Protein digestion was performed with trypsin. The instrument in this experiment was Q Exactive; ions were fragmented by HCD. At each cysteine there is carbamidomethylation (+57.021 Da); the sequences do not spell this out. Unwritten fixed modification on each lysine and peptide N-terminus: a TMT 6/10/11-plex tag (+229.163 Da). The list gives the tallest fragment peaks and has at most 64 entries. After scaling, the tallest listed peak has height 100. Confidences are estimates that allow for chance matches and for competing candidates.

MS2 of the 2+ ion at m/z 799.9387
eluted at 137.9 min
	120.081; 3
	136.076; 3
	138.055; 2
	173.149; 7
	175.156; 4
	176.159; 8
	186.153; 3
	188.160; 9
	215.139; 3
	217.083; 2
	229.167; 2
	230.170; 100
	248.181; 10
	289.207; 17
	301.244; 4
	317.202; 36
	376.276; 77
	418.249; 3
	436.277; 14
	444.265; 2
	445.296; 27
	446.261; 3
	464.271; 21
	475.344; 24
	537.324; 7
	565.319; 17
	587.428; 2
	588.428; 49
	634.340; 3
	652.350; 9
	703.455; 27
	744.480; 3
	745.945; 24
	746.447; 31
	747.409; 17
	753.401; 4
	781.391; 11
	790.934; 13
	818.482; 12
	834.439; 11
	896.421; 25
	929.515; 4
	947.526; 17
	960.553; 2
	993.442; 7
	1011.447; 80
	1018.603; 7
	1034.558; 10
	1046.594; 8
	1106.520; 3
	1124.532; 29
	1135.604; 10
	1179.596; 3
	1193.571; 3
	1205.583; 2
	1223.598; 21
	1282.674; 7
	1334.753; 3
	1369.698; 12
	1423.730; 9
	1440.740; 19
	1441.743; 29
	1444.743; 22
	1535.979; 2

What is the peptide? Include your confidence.
SFTSEDDLVK
Assignment confidence: very high, 99%

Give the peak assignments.
120.081 (Imm-F); 217.083 (int SE); 230.170 (intact tag); 289.207 (a1); 317.202 (b1); 376.276 (y1); 436.277 (a2); 446.261 (b2-H2O); 464.271 (b2); 475.344 (y2); 537.324 (a3); 565.319 (b3); 588.428 (y3); 634.340 (b4-H2O); 652.350 (b4); 703.455 (y4); 753.401 (a5); 781.391 (b5); 790.934 (precursor-H2O 2+); 818.482 (y5); 896.421 (b6); 929.515 (y6-H2O); 947.526 (y6); 993.442 (b7-H2O); 1011.447 (b7); 1034.558 (y7); 1106.520 (b8-H2O); 1124.532 (b8); 1135.604 (y8); 1205.583 (b9-H2O); 1223.598 (b9); 1282.674 (y9)

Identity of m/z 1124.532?
The peak at m/z 1124.532 belongs to b8, i.e. the first 8 residues (SFTSEDDL), charge 1+.

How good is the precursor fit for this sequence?
Using the theoretical m/z of 799.9375, one obtains an error of +1.5 ppm.